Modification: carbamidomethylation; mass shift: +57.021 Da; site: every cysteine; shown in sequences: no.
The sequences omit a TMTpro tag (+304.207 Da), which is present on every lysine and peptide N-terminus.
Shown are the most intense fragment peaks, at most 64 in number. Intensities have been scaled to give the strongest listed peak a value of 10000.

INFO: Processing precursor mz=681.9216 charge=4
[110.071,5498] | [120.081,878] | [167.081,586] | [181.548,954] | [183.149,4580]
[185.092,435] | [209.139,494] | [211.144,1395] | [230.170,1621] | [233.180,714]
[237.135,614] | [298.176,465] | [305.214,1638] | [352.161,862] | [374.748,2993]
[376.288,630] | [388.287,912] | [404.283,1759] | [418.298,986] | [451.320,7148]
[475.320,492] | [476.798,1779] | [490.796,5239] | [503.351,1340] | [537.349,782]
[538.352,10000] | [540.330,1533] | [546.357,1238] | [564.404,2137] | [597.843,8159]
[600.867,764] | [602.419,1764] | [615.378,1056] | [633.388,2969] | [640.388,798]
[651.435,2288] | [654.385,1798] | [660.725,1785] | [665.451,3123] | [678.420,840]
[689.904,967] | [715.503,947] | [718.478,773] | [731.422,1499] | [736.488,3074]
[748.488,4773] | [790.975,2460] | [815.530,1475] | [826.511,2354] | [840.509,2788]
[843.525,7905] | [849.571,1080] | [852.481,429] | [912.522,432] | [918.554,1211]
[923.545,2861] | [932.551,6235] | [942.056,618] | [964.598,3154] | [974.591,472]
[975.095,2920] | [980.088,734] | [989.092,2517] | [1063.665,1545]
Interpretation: VVVLEVQQRPQVPSIPISK
How sure: 99%
Mods: only the fixed ones; Theoretical neutral mass: 2723.6559 Da; Explained intensity: 39%; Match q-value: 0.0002; Neutral mass: 2723.657 Da
Marked peaks:
* 298.176 = int. PSI
* 305.214 = tag ion
* 374.748 = y4^2
* 376.288 = a1
* 404.283 = b1
* 451.320 = y1
* 503.351 = b2
* 538.352 = y2
* 602.419 = b3
* 651.435 = y3
* 678.420 = b9^2
* 715.503 = b4
* 748.488 = y4
* 790.975 = b11^2
* 840.509 = b12^2
* 923.545 = b14-H2O^2
* 932.551 = b14^2
* 980.088 = b15-H2O^2
* 989.092 = b15^2
Further peaks fit a co-eluting peptide: LGASPLHVDLATLK, charge 3, m/z 681.75; its peaks: b2 475.320, b3 546.357, y2 564.404, b4 633.388, y3 665.451, y4 736.488, b6 843.525, y5 849.571, y6 964.598, y7 1063.665

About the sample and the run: The sample derives from Mus musculus. The study compares seven quantitative proteomics strategies (label-free DDA, BoxCar, DIA, and several TMTpro methods including MS2, SPS-MS3, real-time search and complementary ion quantification) on cerebellum from wild type and Fmr1 knockout mice, a model of Fragile X Syndrome. Four biological replicates per genotype, each pooled from three mice, were prepared. In TMT runs all samples of both genotypes are multiplexed in one run. Experimental condition: material: cerebellum; tmt mix: wild type and Fmr1 knockout. Protein cleavage by trypsin. Instrument = Orbitrap Eclipse; fragmentation = HCD.